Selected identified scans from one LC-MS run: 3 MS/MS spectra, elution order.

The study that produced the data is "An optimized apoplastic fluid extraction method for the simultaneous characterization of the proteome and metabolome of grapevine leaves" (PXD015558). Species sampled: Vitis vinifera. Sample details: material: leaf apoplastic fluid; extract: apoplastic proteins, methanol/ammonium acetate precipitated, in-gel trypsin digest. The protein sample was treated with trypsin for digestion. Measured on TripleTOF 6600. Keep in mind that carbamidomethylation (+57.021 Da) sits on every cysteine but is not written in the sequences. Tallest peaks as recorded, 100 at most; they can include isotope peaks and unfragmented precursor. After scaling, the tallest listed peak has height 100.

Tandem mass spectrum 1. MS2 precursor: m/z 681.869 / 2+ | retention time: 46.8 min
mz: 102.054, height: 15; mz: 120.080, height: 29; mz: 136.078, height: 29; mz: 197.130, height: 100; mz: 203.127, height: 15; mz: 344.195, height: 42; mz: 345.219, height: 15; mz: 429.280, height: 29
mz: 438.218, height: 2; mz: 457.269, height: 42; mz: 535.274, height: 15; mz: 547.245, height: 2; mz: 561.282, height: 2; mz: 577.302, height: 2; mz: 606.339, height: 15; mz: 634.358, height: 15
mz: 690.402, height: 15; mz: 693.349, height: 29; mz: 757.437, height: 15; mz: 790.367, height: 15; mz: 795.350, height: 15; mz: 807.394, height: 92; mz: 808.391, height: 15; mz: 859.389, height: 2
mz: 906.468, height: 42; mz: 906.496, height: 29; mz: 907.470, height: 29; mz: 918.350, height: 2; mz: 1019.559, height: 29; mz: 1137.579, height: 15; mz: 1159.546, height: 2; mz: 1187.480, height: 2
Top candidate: [Delta:H(2)C(2)]-IGFLVNSASSVSR, high, 90%
Marked peaks: F immonium = 120.080; b2 = 197.130; b3 = 344.195; a4 = 429.280; b4 = 457.269; y5 = 535.274; y6 = 606.339; y7 = 693.349; b7 = 757.437; y8-NH3 = 790.367; y8 = 807.394; y8 isotope = 808.391; y9 = 906.468; y9 isotope = 907.470; y10 = 1019.559

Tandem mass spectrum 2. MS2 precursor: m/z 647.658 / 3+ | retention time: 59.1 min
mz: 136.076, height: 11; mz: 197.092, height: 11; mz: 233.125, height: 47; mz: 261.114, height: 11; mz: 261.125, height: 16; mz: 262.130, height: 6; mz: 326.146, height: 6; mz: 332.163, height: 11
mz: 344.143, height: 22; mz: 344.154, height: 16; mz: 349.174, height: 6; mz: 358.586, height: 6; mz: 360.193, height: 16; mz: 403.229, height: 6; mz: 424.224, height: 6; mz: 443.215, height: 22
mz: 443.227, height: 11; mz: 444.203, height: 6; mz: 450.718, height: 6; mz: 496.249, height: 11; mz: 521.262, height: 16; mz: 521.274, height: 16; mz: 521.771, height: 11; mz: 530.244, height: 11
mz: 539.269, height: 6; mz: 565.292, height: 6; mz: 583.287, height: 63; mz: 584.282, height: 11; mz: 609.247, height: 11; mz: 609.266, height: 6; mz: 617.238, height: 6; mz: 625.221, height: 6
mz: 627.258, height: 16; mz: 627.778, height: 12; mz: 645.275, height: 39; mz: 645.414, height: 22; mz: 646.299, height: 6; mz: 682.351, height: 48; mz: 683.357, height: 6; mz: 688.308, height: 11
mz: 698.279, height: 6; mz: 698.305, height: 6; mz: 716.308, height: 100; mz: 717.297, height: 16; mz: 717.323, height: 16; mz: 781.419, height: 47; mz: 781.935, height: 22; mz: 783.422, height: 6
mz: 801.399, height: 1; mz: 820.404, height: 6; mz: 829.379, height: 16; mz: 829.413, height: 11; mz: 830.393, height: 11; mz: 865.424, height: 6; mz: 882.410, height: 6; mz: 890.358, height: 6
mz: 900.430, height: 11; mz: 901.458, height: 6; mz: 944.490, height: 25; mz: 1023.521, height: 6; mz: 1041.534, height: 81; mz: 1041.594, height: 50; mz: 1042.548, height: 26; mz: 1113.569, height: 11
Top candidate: [Delta:H(2)C(2)]-STEVSDALAPYVVSFSSR, high, 90%
Marked peaks: Y immonium = 136.076; b2-H2O = 197.092; int. PY-CO = 233.125; int. PY = 261.125; int. PY isotope = 262.130; y3-NH3 = 332.163; b3 = 344.143; y3 = 349.174; int. PYV = 360.193; b4 = 443.215; y4 = 496.249; y9 2+ = 521.274; y9 2+ isotope = 521.771; b5 = 530.244; y5 = 583.287; y5 isotope = 584.282; b6-H2O = 627.258; b6 = 645.275; y6 = 682.351; y6 isotope = 683.357; a7 = 688.308; b7-H2O = 698.305; b7 = 716.308; b7 isotope = 717.323; y7 = 781.419; a8 = 801.399; b8 = 829.379; b8 isotope = 830.393; b9-H2O = 882.410; b9 = 900.430; y8 = 944.490; y9-H2O = 1023.521; y9 = 1041.534; y9 isotope = 1042.548

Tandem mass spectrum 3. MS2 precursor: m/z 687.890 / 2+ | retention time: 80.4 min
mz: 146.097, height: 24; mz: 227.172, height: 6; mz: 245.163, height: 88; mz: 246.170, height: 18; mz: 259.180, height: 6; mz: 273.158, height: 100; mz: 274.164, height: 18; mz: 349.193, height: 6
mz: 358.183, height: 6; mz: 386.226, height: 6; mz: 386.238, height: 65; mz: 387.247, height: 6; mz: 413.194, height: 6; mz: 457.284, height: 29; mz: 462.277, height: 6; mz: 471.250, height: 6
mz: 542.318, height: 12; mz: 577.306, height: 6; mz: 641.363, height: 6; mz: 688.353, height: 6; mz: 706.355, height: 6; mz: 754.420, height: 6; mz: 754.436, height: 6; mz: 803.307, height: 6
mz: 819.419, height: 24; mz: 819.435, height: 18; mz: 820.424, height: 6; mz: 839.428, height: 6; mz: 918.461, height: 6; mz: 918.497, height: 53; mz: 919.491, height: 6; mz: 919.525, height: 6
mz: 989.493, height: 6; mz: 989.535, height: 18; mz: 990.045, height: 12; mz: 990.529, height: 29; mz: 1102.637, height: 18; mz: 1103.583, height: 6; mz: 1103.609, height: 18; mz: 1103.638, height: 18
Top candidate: [Delta:H(2)C(2)]-VFLAVIEDLMAK, high, 85% / other, very low, 15%
Marked peaks: a2 = 245.163; a2 isotope = 246.170; b2 = 273.158; b2 isotope = 274.164; y3 = 349.193; b3 = 386.238; b3 isotope = 387.247; b4 = 457.284; y4 = 462.277; int. IEDL = 471.250; y5 = 577.306; y6 = 706.355; y7 = 819.435; y8 = 918.497; y8 isotope = 919.491; y9 = 989.535; y10 = 1102.637; y10 isotope = 1103.638